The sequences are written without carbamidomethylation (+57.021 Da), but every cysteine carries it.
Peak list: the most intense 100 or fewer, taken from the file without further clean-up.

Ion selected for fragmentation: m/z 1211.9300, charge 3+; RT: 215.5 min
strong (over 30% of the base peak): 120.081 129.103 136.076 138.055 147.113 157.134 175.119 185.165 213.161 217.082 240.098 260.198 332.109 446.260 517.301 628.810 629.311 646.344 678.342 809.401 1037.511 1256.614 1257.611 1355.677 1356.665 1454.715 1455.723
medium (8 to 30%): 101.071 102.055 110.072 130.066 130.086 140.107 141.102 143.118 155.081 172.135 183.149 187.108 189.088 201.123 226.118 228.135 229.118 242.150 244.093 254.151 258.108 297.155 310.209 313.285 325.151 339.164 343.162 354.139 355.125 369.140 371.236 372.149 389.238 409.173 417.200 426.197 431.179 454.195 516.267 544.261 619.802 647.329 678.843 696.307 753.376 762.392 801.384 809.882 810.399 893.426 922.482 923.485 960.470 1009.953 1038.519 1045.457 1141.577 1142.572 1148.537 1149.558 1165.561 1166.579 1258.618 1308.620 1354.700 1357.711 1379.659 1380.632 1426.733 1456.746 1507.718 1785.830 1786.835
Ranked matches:
* VLLQGTREEDDVVSEDLVQQDVQDLYEAGELK picked at isotope +1 - moderate
* VLLQGTREEDDVVSEDLVQ[Deamidated]QDVQDLYEAGELK - very low
From protein: Annexin A6 (ANXA6, P08133)
Species: Homo sapiens
Measured neutral mass: 3632.768 Da (M+1 peak)
Peak assignments (best match):
- 129.103: y1-H2O
- 1256.614: b11
- 809.401: y7
- 628.810: b11^2
- 1355.677: b12
- 332.109: int. SED
- 446.260: y4
- 517.301: y5
- 646.344: y6
- 147.113: y1
- 213.161: b2
- 260.198: y2
- 1257.611: b11 isotope
- 136.076: Y immonium
- 185.165: a2
- 629.311: b11^2 isotope
- 678.342: b12^2
- 240.098: int. EAG-H2O
- 1037.511: y9
- 217.082: int. SE
- 229.118: int. DL
- 201.123: int. DL-CO
- 810.399: y7 isotope
- 1165.561: y10
- 922.482: y8
- 244.093: int. QD
- 258.108: int. EAG
- 1141.577: b10
- 1507.718: y13
- 431.179: int. VSED
- 1379.659: y12
- 343.162: int. QDV
- 101.071: Q immonium
- 130.086: y1-NH3
- 187.108: int. VS
- 228.135: int. VQ
- 1258.618: b11 2nd isotope
- 1148.537: y10-NH3
- 678.843: b12^2 isotope
- 809.882: y14-NH3^2
- 893.426: b16^2
- 371.236: y3-H2O
- 242.150: int. LQ
- 1142.572: b10 isotope
- 1038.519: y9 isotope
- 389.238: y3
- 1786.835: b16 isotope
- 372.149: int. QQD
- 923.485: y8 isotope
- 1785.830: b16
- 102.055: E immonium
- 619.802: b11-H2O^2
- 762.392: b14-H2O^2
- 189.088: int. SE-CO

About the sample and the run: Sampled organism(s): Homo sapiens. Sample conditions: material: peripheral blood mononuclear cells; treatment: inflammatory stimulation; extract: cytoplasmic protein fraction; method: Q Exactive, shotgun LC-MS/MS. The fragmentation method was HCD.